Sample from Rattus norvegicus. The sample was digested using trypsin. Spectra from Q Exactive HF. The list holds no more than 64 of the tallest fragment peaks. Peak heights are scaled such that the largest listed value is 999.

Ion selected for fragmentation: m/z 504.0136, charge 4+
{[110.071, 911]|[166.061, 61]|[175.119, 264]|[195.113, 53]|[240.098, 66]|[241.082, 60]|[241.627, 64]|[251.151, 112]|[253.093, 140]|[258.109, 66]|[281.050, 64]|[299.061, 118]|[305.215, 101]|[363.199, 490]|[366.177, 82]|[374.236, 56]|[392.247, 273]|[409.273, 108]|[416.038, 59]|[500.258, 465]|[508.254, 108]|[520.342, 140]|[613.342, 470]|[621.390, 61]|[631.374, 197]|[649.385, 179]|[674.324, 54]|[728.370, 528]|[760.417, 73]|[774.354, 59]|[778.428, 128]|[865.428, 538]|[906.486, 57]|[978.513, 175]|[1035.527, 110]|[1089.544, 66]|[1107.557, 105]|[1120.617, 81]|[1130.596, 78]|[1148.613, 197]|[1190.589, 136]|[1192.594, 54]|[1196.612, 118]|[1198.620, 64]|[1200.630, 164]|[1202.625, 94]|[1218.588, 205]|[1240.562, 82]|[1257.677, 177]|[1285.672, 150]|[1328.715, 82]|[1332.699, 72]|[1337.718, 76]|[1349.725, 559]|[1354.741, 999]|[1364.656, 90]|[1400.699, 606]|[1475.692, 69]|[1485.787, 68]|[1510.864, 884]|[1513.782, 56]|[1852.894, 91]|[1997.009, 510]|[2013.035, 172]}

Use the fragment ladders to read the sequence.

A precursor at m/z 504.0136 with charge 4+ means a neutral mass of 2012.025 Da.

y series | from C-terminus | start H2O + H+ (19.018):
y1 175.119: +156.101 = R
y3 363.199: +188.080 = maybe G + M, or S + T; order not shown
y4 500.258: +137.059 = H
y5 613.342: +113.084 = L/I
y6 728.370: +115.028 = D
y7 865.428: +137.058 = H
y8 978.513: +113.085 = L/I
y9 1107.557: +129.044 = E
y11 1364.656: +257.099 = maybe A + W, or C(+57.02) + P, or E + Q; order not shown
Intact peptide (MH+) less the final y ion: 648.38 = a stretch of undetermined residues

b series from the N-terminal end, starting value H+ (1.007):
b2 520.342: +519.335 = maybe K(+304.21) + S; order not shown
b3 649.385: +129.043 = E
b4 778.428: +129.043 = E
b5 906.486: +128.058 = Q
b6 1035.527: +129.041 = E
b7 1148.613: +113.086 = L/I
b8 1285.672: +137.059 = H
b9 1400.699: +115.027 = D
b10 1513.782: +113.083 = L/I

Partial sequence: [519.335 Da]EEQELHDLH[188.080 Da]R. L stands for leucine or isoleucine, which have the same mass.

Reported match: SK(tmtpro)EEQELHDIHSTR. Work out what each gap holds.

SK(tmtpro) accounts for the 519.335 gap (calc. 519.334).
ST accounts for the 188.080 gap (calc. 188.080).
Total: 2012.025 Da calculated, 2012.025 Da from the precursor.

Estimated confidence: 0.99
Assignments:
110.071: imm H
175.119: y1
240.098: int(EQ-H2O)
241.627: y4-H2O^2
251.151: int(LH)
253.093: int(HD)
258.109: int(EQ)
305.215: whole tag
363.199: y3
366.177: int(LHD)
500.258: y4
508.254: int(QELH)
520.342: b2
613.342: y5
621.390: a3
631.374: b3-H2O
649.385: b3
674.324: y11-NH3^2
728.370: y6
760.417: b4-H2O
778.428: b4
865.428: y7
906.486: b5
978.513: y8
1035.527: b6
1089.544: y9-H2O
1107.557: y9
1120.617: a7
1130.596: b7-H2O
1148.613: b7
1218.588: y10-NH3
1257.677: a8
1285.672: b8
1364.656: y11
1400.699: b9
1475.692: y12-H2O
1485.787: a10
1513.782: b10
2013.035: precursor